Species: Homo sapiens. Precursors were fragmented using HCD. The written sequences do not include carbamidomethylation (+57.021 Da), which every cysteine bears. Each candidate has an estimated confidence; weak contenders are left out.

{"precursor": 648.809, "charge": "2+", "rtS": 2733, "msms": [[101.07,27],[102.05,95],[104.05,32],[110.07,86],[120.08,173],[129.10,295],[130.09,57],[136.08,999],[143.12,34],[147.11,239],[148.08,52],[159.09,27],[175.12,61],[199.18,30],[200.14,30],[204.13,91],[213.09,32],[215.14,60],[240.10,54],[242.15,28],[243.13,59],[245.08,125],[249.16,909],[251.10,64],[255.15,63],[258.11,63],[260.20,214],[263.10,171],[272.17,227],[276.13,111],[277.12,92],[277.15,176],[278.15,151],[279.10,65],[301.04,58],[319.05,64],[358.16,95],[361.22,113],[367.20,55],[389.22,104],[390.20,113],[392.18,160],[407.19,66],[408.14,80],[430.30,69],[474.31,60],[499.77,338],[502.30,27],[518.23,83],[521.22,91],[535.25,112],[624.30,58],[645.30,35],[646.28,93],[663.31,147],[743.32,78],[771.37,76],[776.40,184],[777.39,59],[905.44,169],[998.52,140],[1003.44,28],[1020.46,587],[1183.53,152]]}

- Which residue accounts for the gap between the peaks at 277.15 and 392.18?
  Measured gap 115.03 versus residue mass 115.03: a match to aspartate (D).

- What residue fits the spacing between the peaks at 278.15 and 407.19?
  The match is glutamate (E): gap 129.04, residue mass 129.04.

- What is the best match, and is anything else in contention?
  #1 IYDEIQQEMK | almost certain, 99%

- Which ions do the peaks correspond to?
  101.07 (imm(Q)) | 102.05 (imm(E)) | 104.05 (imm(M)) | 129.10 (y1-H2O) | 130.09 (y1-NH3) | 136.08 (imm(Y)) | 147.11 (y1) | 215.14 (internal-EI-CO) | 240.10 (internal-QE-H2O) | 242.15 (internal-IQ) | 243.13 (internal-EI) | 245.08 (internal-DE) | 249.16 (a2) | 251.10 (internal-YD-CO) | 258.11 (internal-QE) | 277.15 (b2) | 278.15 (y2) | 279.10 (internal-YD) | 358.16 (internal-DEI) | 392.18 (b3) | 407.19 (y3) | 408.14 (internal-YDE) | 518.23 (y4-NH3) | 521.22 (b4) | 535.25 (y4) | 645.30 (y5-H2O) | 646.28 (y5-NH3) | 663.31 (y5) | 776.40 (y6) | 905.44 (y7) | 1003.44 (y8-NH3) | 1020.46 (y8) | 1183.53 (y9)

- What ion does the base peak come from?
  m/z 136.08 represents imm(Y), namely the immonium ion of tyrosine.

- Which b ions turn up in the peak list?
  b2, b3 and b4.

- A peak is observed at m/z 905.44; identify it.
  m/z 905.44, ion y7, the last 7 residues (EIQQEMK), charge 1+.